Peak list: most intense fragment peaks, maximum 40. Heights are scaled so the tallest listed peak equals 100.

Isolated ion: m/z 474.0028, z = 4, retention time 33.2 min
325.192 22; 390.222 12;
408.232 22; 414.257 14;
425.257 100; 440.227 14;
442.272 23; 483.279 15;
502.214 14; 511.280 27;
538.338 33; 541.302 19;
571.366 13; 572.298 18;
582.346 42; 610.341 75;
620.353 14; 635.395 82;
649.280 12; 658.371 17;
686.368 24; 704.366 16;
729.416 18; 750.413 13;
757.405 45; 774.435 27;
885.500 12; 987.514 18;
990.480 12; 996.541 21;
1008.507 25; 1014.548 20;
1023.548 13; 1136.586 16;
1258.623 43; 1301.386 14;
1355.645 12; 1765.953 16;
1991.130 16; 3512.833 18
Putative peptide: APRWVFKEEDPIHLR
Confidence in the match: secure
Modifications: none; Formula: C88H133N25O22; Calculated monoisotopic mass: 1892.0057 Da; Mass error: -12.5 ppm; Intensity explained: 74%; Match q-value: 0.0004; Precursor neutral mass: 1891.982 Da; Residues the ladder does not order: A1-R3, H13-R15
Interpreted peaks:
325.192 22 [b3]; 390.222 12 [n/a];
408.232 22 [y3-NH3]; 414.257 14 [n/a];
425.257 100 [y3]; 440.227 14 [y7^2];
442.272 23 [n/a]; 483.279 15 [a4];
502.214 14 [KEED internal]; 511.280 27 [b4];
538.338 33 [y4]; 541.302 19 [n/a];
571.366 13 [n/a]; 572.298 18 [b9^2];
582.346 42 [a5]; 610.341 75 [b5];
620.353 14 [n/a]; 635.395 82 [y5];
649.280 12 [n/a]; 658.371 17 [n/a];
686.368 24 [PRWVF internal]; 704.366 16 [n/a];
729.416 18 [a6]; 750.413 13 [y6];
757.405 45 [b6]; 774.435 27 [n/a];
885.500 12 [b7]; 987.514 18 [n/a];
990.480 12 [y8-H2O]; 996.541 21 [b8-H2O];
1008.507 25 [y8]; 1014.548 20 [b8];
1023.548 13 [n/a]; 1136.586 16 [y9];
1258.623 43 [b10]; 1301.386 14 [n/a];
1355.645 12 [b11]; 1765.953 16 [n/a];
1991.130 16 [n/a]; 3512.833 18 [n/a]

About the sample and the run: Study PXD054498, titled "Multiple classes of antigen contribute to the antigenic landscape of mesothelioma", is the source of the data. The sample derives from Homo sapiens. No digest: the peptides were measured without adding a protease. Recorded on Bruker Daltonics timsTOF series.